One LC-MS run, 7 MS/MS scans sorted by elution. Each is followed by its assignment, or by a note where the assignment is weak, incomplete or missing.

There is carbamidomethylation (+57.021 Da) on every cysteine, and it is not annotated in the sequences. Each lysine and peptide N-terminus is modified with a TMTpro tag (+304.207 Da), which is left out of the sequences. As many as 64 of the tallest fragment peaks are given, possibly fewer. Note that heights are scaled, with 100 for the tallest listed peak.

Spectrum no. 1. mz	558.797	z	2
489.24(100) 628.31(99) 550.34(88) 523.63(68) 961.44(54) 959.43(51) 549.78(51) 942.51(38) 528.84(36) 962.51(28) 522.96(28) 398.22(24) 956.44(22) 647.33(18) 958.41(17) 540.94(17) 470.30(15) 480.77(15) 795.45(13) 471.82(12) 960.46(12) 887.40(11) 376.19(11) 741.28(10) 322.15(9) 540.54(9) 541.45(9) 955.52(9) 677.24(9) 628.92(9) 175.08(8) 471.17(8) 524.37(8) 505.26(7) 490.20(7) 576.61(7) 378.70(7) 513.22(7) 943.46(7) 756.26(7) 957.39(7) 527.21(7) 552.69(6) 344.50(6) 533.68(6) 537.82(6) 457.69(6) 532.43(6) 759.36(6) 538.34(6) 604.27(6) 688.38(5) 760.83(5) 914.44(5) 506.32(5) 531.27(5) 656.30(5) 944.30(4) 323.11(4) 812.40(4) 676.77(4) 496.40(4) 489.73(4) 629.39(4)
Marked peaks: no assignments
Putative peptide: not identified

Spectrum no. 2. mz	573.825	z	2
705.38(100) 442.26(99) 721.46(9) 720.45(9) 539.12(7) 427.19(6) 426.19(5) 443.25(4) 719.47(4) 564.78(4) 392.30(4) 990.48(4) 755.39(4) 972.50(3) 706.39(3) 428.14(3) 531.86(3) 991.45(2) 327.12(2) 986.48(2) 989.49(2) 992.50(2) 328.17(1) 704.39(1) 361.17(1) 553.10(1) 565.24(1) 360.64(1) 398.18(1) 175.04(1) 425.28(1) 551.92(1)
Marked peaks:
442.26  y4+
755.39  y7+
392.30  b1+
705.38  b4+
972.50  b7+
564.78  prec-H2O++
443.25  y4+ isotope
706.39  b4+ isotope
Putative peptide: SPTDPAVR - 0.55

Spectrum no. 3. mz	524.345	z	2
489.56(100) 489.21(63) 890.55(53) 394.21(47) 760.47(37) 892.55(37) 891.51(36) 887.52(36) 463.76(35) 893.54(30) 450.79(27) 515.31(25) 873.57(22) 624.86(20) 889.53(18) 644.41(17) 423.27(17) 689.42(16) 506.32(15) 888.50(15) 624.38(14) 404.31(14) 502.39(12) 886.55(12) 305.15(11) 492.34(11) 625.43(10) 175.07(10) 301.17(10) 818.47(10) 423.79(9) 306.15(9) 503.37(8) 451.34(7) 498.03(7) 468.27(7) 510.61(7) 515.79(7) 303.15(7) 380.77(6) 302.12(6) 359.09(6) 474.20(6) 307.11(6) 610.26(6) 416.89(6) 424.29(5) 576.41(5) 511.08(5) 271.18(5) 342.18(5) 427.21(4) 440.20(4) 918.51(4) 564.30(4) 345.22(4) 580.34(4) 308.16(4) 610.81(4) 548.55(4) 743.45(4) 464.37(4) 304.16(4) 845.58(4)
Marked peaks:
175.07  y1+
644.41  y6+
404.31  b1+
576.41  b3+
689.42  b4+
760.47  b5+
873.57  b6+
271.18  y2-NH3+
342.18  y3-NH3+
845.58  a6+
515.31  prec-H2O++
Putative peptide: VTALALR - 0.55; alternatively VTLAALR - 0.05

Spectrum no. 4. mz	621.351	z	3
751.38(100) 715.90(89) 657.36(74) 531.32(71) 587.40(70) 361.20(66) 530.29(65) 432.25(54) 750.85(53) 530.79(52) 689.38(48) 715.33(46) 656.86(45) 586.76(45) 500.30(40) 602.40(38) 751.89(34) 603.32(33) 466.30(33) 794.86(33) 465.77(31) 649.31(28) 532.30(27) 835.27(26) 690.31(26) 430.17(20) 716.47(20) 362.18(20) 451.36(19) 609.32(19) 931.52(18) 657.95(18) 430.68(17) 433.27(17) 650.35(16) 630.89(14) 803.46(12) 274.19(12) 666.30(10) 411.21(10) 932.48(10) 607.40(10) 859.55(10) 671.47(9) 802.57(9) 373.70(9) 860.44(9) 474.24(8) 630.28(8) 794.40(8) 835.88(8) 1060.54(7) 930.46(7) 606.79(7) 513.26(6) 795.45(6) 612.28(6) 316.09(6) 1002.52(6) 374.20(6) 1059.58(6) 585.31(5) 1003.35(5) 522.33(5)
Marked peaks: no assignments
Putative peptide: unknown

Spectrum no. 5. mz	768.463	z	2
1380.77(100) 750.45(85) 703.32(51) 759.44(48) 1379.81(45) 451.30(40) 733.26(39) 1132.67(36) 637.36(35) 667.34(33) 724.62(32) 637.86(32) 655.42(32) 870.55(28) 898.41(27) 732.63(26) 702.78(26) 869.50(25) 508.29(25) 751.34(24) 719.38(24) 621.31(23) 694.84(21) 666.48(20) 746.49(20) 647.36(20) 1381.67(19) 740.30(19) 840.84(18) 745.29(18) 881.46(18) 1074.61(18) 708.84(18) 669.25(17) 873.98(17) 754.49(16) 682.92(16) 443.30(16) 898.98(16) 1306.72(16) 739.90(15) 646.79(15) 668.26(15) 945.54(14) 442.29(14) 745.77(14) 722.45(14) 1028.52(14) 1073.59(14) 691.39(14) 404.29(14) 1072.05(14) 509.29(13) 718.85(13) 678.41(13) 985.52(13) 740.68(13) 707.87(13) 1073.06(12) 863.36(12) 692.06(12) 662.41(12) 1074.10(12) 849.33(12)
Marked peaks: no assignments
Putative peptide: unassigned

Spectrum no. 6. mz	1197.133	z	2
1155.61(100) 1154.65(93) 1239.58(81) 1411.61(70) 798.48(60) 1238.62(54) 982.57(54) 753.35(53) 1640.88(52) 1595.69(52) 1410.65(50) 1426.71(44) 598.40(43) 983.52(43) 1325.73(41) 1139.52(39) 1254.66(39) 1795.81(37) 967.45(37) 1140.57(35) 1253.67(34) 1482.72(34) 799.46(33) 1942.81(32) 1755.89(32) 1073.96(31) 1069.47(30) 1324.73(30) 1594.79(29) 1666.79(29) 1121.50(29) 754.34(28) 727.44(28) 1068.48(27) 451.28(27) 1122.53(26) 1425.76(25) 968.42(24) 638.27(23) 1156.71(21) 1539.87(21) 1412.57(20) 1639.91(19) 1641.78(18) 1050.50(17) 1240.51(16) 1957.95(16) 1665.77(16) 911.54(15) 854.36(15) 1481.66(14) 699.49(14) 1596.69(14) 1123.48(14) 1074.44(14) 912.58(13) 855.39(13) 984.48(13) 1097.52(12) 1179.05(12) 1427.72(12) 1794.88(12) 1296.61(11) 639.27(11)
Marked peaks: no assignments
Putative peptide: no reliable match

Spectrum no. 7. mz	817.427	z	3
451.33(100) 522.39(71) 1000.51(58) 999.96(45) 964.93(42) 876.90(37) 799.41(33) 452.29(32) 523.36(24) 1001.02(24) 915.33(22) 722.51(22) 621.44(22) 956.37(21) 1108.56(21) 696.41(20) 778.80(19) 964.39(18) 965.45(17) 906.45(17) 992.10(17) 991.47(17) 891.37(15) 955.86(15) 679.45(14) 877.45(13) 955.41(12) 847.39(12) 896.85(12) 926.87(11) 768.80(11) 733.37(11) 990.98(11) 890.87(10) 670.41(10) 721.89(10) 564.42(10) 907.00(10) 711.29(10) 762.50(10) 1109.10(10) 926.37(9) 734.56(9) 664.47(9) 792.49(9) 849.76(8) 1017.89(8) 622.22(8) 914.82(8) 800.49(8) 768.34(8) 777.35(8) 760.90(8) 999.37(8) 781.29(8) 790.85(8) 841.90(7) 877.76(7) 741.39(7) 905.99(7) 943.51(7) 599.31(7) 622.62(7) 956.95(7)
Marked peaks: no assignments
Putative peptide: no reliable match

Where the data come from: The sample under study is from Streptomyces formicae. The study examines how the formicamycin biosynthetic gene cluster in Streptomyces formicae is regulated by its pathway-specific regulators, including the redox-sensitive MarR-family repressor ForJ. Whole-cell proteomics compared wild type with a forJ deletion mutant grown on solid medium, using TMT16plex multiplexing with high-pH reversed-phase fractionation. Conditions of this sample: material: whole-cell biomass; medium: SFM agar; time: 5 days growth. Digested with trypsin. For these measurements the instrument was Orbitrap Eclipse and fragmentation was done by CID. Fragment tolerance: 0.5 m/z.